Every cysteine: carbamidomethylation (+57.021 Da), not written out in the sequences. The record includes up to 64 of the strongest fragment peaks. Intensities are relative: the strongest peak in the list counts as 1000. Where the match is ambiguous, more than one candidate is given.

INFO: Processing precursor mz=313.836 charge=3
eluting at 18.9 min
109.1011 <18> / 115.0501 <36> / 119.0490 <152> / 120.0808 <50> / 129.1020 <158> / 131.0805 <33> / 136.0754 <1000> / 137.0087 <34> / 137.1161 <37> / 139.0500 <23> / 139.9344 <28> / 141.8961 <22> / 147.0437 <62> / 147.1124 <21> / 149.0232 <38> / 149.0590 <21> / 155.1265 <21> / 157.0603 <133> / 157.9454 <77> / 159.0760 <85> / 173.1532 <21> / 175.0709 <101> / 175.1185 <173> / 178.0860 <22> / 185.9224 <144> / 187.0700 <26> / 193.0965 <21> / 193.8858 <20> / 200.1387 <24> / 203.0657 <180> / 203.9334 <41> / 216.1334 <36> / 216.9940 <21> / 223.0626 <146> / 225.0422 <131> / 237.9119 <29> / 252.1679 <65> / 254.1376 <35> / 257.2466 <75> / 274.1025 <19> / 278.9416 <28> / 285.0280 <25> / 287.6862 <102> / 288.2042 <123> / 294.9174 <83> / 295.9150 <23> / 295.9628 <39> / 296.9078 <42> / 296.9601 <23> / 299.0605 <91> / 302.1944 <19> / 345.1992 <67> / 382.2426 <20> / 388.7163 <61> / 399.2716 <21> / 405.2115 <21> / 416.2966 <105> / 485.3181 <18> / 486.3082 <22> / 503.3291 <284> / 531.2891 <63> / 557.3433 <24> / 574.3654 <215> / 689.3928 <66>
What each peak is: [(131.0805, "AS-CO internal"), (136.0754, "immonium Y"), (159.0760, "AS internal"), (175.0709, "SD-CO internal"), (175.1185, "y1"), (187.0700, "DA internal"), (200.1387, "y3-NH3++"), (203.0657, "SD internal"), (216.1334, "SK internal"), (252.1679, "y4++"), (274.1025, "SDA internal"), (287.6862, "y5++"), (288.2042, "y2"), (345.1992, "y6++"), (388.7163, "y7++"), (399.2716, "y3-NH3"), (416.2966, "y3"), (485.3181, "y4-H2O"), (503.3291, "y4"), (557.3433, "y5-NH3"), (574.3654, "y5"), (689.3928, "y6")]
First choice: YSDASKLR
Estimated probability: 0.99
Mods: none
Formula: C40H66N12O14
Monoisotopic mass: 938.4821 Da
Share of listed intensity explained: 57%
Observed mass: 938.486 Da
Stretches of unproven order: none

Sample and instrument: Species of origin: Homo sapiens. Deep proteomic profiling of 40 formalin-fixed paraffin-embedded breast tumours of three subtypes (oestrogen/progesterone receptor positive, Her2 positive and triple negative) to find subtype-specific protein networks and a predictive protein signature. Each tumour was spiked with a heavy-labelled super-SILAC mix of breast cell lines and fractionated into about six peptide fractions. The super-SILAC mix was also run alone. Conditions of this sample: material: breast tumour tissue (FFPE) spiked with super-SILAC mix. The protease here was trypsin. Fragmentation | HCD.